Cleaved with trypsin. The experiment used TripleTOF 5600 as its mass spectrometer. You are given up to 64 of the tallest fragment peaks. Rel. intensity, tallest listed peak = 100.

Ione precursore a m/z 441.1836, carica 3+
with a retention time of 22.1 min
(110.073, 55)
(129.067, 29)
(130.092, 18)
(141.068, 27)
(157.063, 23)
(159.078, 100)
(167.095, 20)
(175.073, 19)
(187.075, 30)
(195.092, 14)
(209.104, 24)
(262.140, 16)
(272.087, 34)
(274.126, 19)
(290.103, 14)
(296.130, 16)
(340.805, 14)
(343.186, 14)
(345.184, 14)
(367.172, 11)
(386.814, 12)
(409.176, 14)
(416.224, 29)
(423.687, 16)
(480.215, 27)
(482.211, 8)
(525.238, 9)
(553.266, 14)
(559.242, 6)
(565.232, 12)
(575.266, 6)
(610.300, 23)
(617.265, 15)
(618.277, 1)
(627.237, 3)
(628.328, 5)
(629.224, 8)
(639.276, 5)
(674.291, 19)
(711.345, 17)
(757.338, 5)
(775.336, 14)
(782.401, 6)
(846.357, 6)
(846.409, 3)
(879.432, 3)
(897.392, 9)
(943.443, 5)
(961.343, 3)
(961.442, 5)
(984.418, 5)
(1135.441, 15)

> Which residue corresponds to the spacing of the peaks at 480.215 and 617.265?
The gap is 137.050, which matches histidine (H), residue mass 137.059.

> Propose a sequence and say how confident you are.
DASSDATGHAM(+15.99)DK
Certainty: high
Not ruled out: none in contention

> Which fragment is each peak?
{"y_2": 262.140, "y_3": 409.176, "y_4": 480.215, "y_5": 617.265, "y_6": 674.291, "y_7": 775.336, "y_8²⁺": 423.687, "b_2": 187.075, "y_7-CH4SO": 711.345, "y_7-H2O": 757.338, "y_11-H2O²⁺": 559.242, "a_2": 159.078, "internal ATGH": 367.172, "immonium H": 110.073}

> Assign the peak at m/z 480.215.
Peak m/z 480.215 -> y_4: the last 4 residues (AMDK), charge 1+.